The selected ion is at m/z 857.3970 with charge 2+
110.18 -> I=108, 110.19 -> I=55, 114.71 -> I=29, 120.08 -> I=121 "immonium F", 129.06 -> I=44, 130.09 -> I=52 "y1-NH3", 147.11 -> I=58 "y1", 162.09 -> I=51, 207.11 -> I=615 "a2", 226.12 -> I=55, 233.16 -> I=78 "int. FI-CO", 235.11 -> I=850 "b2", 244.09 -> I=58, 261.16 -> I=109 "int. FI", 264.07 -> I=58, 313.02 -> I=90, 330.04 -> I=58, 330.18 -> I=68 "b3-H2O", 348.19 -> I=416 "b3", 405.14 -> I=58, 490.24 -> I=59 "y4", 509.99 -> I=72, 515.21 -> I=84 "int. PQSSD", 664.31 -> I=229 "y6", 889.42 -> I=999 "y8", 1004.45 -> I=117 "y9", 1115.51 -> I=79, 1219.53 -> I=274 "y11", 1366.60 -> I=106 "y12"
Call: SFIFSQDPQSSDEVK
Reliability: 0.99
Elemental formula: C75H112N18O28
Monoisotopic mass: 1712.7893 Da
Protein: RNA polymerase II-associated protein 1 (RPAP1, Q9BWH6)
Protein positions: 1314-1328
Species: Homo sapiens
Neutral mass: 1712.779 Da

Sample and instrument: Material from Homo sapiens was analysed. The fragments were produced by HCD.